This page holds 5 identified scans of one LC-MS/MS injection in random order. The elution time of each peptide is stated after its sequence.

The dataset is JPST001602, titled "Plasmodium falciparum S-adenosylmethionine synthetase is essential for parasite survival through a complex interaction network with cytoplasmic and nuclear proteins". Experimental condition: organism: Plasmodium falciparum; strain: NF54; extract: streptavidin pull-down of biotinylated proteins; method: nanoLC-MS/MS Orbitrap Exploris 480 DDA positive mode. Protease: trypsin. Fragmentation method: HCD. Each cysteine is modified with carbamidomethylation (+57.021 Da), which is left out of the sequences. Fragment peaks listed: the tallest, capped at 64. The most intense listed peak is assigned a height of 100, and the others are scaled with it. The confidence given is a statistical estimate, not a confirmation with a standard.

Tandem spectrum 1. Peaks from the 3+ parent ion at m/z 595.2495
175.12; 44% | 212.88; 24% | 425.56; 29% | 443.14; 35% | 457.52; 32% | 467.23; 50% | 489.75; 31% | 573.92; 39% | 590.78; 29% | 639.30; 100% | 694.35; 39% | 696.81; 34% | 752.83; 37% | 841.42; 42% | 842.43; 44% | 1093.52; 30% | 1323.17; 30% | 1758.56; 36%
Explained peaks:
m/z 175.12: y1 +R
m/z 467.23: y3 +YE
m/z 694.35: y5 +NI
m/z 841.42: y6 +F
m/z 489.75: y7^2+ +H
m/z 1093.52: y8 +D
m/z 590.78: y9^2+ +S
m/z 639.30: y10^2+ +P
m/z 696.81: y11^2+ +D
m/z 752.83: y12-17^2+
m/z 443.14: b4-64
m/z 573.92: prec-64^3+
m/z 842.43: y6 isotope
Best match: M(ox)DEDPSDHFNIYER - very strong
Retention time: 23.9 min

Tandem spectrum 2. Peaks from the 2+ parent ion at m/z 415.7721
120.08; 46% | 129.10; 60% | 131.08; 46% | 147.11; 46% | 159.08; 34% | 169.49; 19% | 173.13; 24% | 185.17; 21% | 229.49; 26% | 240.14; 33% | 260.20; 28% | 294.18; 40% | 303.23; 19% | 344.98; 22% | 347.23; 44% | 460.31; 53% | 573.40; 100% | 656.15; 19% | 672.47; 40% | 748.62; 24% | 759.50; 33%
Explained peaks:
m/z 147.11: y1 +K
m/z 260.20: y2 +L
m/z 347.23: y3 +S
m/z 460.31: y4 +L
m/z 573.40: y5 +L
m/z 672.47: y6 +V
m/z 759.50: y7 +S
m/z 159.08: b2 +AS
m/z 129.10: y1-18
m/z 240.14: b3-18
m/z 131.08: a2
Best match: ASVLLSLK - very strong
Retention time: 29.8 min

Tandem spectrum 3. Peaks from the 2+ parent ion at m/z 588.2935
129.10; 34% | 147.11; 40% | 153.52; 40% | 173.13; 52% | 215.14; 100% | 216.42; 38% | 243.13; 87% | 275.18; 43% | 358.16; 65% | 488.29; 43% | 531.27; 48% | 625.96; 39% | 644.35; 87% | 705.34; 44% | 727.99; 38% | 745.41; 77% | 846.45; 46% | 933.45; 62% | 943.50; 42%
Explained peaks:
m/z 147.11: y1 +K
m/z 275.18: y2 +Q
m/z 705.34: y6
m/z 933.45: y8 +DL
m/z 243.13: b2 +LE
m/z 358.16: b3 +D
m/z 129.10: y1-18
m/z 215.14: a2
Best match: LEDLDESVQK - very strong
Retention time: 20.1 min

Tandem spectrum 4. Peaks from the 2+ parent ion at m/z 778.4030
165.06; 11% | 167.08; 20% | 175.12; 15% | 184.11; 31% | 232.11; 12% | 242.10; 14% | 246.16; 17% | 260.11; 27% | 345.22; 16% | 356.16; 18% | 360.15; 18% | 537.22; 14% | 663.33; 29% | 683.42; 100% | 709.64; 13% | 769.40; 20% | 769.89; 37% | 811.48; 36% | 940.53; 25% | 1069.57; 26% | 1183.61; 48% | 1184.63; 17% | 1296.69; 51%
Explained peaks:
m/z 175.12: y1 +R
m/z 246.16: y2 +A
m/z 345.22: y3 +V
m/z 683.42: y6 +PLQ
m/z 811.48: y7 +Q
m/z 940.53: y8 +E
m/z 1069.57: y9 +E
m/z 1183.61: y10 +N
m/z 1296.69: y11 +L
m/z 260.11: b2 +QM
m/z 242.10: b2-18
m/z 356.16: b3-17
m/z 232.11: a2
m/z 769.40: prec-18^2+
m/z 769.89: prec-17^2+
Best match: QMLNEEQPLQVAR - very strong
Retention time: 26.1 min

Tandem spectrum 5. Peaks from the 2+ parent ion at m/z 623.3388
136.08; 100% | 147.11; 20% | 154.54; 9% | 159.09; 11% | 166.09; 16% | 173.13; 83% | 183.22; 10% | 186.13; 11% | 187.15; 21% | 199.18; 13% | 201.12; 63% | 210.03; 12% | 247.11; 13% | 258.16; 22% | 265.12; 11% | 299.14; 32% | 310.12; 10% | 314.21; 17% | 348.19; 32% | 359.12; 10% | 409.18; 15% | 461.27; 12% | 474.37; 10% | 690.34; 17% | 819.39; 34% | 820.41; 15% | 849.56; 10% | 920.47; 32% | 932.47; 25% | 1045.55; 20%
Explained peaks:
m/z 147.11: y1 +K
m/z 348.19: y3 +NS
m/z 461.27: y4 +I
m/z 690.34: y6 +ND
m/z 819.39: y7 +E
m/z 932.47: y8 +L
m/z 1045.55: y9 +L
m/z 201.12: b2 +SI
m/z 314.21: b3 +L
m/z 173.13: a2
Best match: SILLENDINSK - very strong
Retention time: 26.8 min